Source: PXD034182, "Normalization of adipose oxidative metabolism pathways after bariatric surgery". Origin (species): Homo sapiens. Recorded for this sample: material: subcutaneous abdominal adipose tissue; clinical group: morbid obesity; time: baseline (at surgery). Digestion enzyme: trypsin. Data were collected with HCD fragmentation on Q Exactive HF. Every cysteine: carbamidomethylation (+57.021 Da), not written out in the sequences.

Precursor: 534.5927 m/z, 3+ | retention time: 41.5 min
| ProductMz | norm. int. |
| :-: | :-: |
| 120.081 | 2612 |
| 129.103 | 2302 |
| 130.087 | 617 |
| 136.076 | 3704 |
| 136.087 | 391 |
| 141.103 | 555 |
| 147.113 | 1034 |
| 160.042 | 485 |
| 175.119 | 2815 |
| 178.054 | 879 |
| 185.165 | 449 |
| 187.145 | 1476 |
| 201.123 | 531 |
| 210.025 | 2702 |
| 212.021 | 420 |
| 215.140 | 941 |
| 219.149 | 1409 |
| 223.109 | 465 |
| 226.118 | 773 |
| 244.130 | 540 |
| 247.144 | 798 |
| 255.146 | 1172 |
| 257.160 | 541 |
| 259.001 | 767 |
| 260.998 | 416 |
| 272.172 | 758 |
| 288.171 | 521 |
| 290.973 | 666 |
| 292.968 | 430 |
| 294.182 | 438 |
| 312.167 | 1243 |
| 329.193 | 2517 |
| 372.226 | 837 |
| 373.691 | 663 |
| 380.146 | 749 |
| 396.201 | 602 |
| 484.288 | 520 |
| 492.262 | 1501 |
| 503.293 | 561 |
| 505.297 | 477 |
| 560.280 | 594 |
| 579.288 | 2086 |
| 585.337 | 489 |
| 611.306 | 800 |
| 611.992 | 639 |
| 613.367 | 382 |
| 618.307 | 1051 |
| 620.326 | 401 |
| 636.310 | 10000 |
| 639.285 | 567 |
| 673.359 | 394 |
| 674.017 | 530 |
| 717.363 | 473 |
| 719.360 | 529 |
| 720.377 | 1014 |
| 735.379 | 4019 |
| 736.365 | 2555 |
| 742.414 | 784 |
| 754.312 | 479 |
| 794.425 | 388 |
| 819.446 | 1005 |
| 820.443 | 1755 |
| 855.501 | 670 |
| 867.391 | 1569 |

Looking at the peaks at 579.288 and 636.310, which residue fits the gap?
Difference 57.022, in line with glycine (G) (residue mass 57.021).

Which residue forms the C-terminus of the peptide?
It is arginine (R).

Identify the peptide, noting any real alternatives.
IDKTDYMVGSYGPR [secure]

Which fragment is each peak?
136.08 is Imm-Y, 175.12 is y1, 201.12 is a2, 244.13 is internal-DK, 255.15 is y2-NH3, 272.17 is y2, 312.17 is y3-NH3, 329.19 is y3, 380.15 is internal-TDY, 579.29 is y5, 636.31 is y6, 717.36 is y7-H2O, 735.38 is y7, 867.39 is b7